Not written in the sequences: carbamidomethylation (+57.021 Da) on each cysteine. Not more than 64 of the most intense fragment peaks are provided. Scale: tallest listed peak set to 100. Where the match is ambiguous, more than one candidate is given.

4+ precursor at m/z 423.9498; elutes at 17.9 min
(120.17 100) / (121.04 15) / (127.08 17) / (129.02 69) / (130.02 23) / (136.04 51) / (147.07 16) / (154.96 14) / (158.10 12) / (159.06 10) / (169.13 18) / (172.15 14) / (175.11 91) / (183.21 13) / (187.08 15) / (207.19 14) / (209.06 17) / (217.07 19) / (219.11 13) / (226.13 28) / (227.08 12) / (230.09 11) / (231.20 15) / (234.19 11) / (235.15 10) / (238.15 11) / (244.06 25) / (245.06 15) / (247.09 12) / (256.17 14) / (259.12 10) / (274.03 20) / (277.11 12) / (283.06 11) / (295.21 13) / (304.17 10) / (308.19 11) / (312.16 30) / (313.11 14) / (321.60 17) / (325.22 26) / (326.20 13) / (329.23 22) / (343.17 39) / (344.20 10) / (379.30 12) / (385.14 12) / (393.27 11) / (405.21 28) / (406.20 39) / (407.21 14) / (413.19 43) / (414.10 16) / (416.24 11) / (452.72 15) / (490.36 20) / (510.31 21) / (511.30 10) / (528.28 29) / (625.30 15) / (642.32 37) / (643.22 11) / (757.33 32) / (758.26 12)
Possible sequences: {"DKVFQGNFDNDTHR": "99%"}
PTMs: none
Error: +2.9 ppm
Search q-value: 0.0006
Order taken from the database: D1-K2, F4-N7
Fragment ions:
  120.17 imm(F)
  158.10 y1-NH3
  172.15 b3^2
  175.11 y1
  226.13 b2-H2O
  244.06 b2
  312.16 y2
  325.22 b3-H2O
  343.17 b3
  413.19 y3
  414.10 y3 iso1
  452.72 y7^2
  528.28 y4
  625.30 y5-NH3
  642.32 y5
  643.22 y5 iso1
  757.33 y6
  758.26 y6 iso1

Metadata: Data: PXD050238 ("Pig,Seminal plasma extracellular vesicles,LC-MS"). The sample is from Sus scrofa domesticus. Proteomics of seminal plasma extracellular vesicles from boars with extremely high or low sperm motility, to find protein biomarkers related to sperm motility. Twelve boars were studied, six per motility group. Conditions of this sample: strain: Yorkshire; material: seminal plasma extracellular vesicles; extract: ultracentrifugation-isolated vesicles, urea lysis, FASP trypsin digest. Protein digestion was performed with trypsin. Fragment spectra were generated by HCD and measured on Orbitrap Fusion. Low-resolution MS/MS; allow 0.5 m/z on fragment masses.